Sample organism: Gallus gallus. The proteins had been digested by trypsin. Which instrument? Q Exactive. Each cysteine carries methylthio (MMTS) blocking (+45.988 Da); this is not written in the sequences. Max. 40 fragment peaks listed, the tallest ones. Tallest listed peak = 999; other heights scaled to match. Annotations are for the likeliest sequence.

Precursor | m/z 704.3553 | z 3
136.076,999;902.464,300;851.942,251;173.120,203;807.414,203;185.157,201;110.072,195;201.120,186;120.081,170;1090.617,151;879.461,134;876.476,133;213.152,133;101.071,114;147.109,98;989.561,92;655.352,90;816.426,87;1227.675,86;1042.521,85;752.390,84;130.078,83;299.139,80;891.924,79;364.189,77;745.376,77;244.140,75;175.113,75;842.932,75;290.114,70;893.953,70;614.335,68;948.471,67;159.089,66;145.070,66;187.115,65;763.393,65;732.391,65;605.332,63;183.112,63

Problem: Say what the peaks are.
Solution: imm(Q) (101.071), imm(H) (110.072), imm(F) (120.081), imm(Y) (136.076), b3-H2O (290.114), y10-H2O++ (605.332), y10++ (614.335), y6-H2O (745.376), y12++ (752.390), y6 (763.393), y13-H2O++ (807.414), y13++ (816.426), y14-H2O++ (842.932), y14++ (851.942), y7 (876.476), y15-NH3++ (893.953), y15++ (902.464), y8 (989.561), y9 (1090.617), y10 (1227.675)

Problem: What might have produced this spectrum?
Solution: {"GSYTAQFEHTILLRPTCK": "firm"}

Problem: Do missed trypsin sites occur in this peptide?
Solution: It has none.

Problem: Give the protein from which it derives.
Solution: Methionine aminopeptidase 2 (METAP2, A0A8V0YJE7), residues 503 to 520.

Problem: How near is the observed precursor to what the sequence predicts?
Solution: Against the calculated m/z of 704.3519, the error is +4.8 ppm.

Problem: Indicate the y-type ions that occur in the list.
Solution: y6, y7, y8, y9, y10, y12, y13, y14 and y15.